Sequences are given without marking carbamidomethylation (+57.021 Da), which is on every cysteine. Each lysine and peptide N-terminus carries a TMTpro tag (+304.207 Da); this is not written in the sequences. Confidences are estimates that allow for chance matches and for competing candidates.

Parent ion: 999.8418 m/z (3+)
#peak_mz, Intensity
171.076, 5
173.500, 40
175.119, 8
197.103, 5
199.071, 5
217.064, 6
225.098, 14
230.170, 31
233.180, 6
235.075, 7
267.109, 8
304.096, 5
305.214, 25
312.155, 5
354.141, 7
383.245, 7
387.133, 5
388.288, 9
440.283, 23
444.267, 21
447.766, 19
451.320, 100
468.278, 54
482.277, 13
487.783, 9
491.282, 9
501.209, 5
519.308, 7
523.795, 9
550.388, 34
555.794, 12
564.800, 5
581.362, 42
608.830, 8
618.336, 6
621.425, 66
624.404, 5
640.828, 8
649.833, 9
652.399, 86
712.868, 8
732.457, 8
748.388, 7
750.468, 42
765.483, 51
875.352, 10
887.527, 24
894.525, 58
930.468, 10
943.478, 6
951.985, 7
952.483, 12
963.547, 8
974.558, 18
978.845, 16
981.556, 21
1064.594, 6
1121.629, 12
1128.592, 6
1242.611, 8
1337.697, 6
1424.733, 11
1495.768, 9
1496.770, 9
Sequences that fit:
* YLALESM[+15.9949]CTLASSEFSHEAVK - secure
Molecular formula: C119[13C]14H211N27[15N]4O42S2; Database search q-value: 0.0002; Precursor neutral mass: 2996.504 Da
Ion assignments: 197.103 -> internal SH-CO, 217.064 -> internal SM[+15.9949]-H2O, 225.098 -> internal SH, 235.075 -> internal SM[+15.9949], 267.109 -> internal HE, 305.214 -> whole tag, 354.141 -> internal SHE, 440.283 -> a(1), 444.267 -> y(5)^2, 451.320 -> y(1), 468.278 -> b(1), 487.783 -> y(6)^2, 501.209 -> internal EFSH, 550.388 -> y(2), 581.362 -> b(2), 621.425 -> y(3), 624.404 -> a(3), 652.399 -> b(3), 712.868 -> y(10)^2, 732.457 -> y(4)-H2O, 748.388 -> y(11)^2, 750.468 -> y(4), 765.483 -> b(4), 887.527 -> y(5), 894.525 -> b(5), 963.547 -> b(6)-H2O, 974.558 -> y(6), 981.556 -> b(6), 1064.594 -> b(7)-CH4SO, 1121.629 -> y(7), 1128.592 -> b(7), 1337.697 -> y(9), 1424.733 -> y(10), 1495.768 -> y(11), 1496.770 -> y(11) 13C

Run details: The sample was sourced from Rattus norvegicus. Conditions of this sample: material: whole brain. Digestion: trypsin. For these measurements the instrument was Orbitrap Fusion and fragmentation was done by HCD.